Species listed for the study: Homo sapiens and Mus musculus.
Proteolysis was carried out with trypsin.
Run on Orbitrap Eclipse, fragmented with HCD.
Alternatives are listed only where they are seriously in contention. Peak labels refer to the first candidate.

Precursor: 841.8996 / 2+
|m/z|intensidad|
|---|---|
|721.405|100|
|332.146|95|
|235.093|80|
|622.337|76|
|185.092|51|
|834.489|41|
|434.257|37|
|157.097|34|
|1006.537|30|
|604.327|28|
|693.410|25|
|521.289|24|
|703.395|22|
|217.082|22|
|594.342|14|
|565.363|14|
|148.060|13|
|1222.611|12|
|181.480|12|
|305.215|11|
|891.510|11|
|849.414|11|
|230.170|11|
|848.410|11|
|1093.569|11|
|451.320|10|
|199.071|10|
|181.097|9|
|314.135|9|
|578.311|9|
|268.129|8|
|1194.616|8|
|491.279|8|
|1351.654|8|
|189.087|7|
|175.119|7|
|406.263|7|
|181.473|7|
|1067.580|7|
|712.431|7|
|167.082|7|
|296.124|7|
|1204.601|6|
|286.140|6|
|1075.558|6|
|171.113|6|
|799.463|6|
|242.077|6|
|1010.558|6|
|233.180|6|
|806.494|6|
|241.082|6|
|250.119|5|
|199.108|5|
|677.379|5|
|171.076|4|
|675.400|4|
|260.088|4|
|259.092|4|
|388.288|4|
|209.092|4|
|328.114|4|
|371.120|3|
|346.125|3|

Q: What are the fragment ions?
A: 148.060 = y1, 235.093 = y2, 332.146 = y3, 434.257 = b1, 521.289 = b2, 622.337 = b3, 721.405 = b4, 834.489 = b5, 891.510 = b6, 1006.537 = b7, 1093.569 = b8, 1222.611 = b9, 1351.654 = b10, 217.082 = y2-H2O, 314.135 = y3-H2O, 604.327 = b3-H2O, 703.395 = b4-H2O, 1075.558 = b8-H2O, 1204.601 = b9-H2O, 406.263 = a1, 594.342 = a3, 693.410 = a4, 806.494 = a5, 1194.616 = a9, 157.097 = int(PS-CO), 167.082 = int(PS-H2O), 171.076 = int(ST-H2O), 171.113 = int(LG), 185.092 = int(PS), 189.087 = int(ST), 241.082 = int(EE-H2O), 242.077 = int(GDS-H2O), 259.092 = int(EE), 260.088 = int(GDS), 286.140 = int(LGD), 328.114 = int(SEE-H2O), 346.125 = int(SEE), 305.215 = intact tag

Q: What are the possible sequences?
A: [TMTpro]-ESTVLGDSEEPSE (confidence 99%)

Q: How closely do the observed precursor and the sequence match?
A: With a calculated m/z of 841.9000, the error comes to -0.5 ppm.